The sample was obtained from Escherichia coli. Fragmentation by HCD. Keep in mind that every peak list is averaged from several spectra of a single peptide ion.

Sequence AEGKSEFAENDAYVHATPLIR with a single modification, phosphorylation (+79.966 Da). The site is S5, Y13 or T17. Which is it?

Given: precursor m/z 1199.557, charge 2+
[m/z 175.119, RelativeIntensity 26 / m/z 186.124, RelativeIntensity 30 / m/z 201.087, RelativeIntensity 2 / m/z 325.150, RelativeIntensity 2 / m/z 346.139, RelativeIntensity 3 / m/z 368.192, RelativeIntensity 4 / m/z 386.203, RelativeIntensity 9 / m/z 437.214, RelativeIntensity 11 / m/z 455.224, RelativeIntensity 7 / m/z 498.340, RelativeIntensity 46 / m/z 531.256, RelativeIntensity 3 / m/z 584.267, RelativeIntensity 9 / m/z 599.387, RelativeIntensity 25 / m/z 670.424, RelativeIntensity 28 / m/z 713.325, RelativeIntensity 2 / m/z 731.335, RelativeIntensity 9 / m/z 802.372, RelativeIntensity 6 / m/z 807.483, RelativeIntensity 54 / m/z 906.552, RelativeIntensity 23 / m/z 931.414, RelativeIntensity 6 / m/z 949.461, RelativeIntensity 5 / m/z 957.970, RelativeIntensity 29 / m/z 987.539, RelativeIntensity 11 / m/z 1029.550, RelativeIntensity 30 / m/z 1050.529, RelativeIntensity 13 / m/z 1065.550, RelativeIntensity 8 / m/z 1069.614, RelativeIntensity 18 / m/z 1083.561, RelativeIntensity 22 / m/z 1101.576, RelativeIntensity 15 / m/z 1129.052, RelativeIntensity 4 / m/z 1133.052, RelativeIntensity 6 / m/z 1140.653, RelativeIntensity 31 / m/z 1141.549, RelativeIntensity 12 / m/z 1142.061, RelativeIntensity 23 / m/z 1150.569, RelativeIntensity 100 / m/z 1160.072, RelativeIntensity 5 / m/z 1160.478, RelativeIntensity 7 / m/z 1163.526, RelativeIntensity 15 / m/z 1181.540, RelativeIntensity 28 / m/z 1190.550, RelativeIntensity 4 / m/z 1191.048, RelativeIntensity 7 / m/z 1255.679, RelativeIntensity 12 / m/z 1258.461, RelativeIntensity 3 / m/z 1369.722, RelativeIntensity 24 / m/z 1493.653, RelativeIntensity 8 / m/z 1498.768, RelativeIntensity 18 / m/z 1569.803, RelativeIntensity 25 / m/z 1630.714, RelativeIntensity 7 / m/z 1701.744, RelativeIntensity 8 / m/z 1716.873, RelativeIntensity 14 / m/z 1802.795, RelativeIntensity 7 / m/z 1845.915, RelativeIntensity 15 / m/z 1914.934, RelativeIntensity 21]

Ion(s) y10 at 1140.653, y12 at 1369.722 and y14 at 1569.803: match for S5, no match for Y13. The evidence from y6 at 670.424, y7 at 807.483 and y10 at 1140.653 fits S5 and not T17. S5 is the modified position, so the peptide reads AEGKS[Phospho]EFAENDAYVHATPLIR.

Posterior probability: 0.99
Annotation:
m/z 175.12: y1
m/z 498.34: y4
m/z 599.39: y5
m/z 670.42: y6
m/z 807.48: y7
m/z 906.55: y8
m/z 1069.61: y9
m/z 1140.65: y10
m/z 1255.68: y11
m/z 1369.72: y12
m/z 1498.77: y13
m/z 1569.80: y14
m/z 1716.87: y15
m/z 1845.92: y16
m/z 201.09: b2
m/z 386.20: b4
m/z 1258.46: b11
m/z 1914.93: y17-H3PO4
m/z 957.97: y17-H3PO4++
m/z 1050.53: y19-H3PO4++
m/z 368.19: b4-H2O
m/z 455.22: b5-H3PO4
m/z 584.27: b6-H3PO4
m/z 731.34: b7-H3PO4
m/z 802.37: b8-H3PO4
m/z 931.41: b9-H3PO4
m/z 1160.48: b11-H3PO4
m/z 1493.65: b14-H3PO4
m/z 1630.71: b15-H3PO4
m/z 1701.74: b16-H3PO4
m/z 1802.80: b17-H3PO4
m/z 1150.57: p-H3PO4++
m/z 1190.55: p-H2O++
m/z 1191.05: p-NH3++
m/z 186.12: GK internal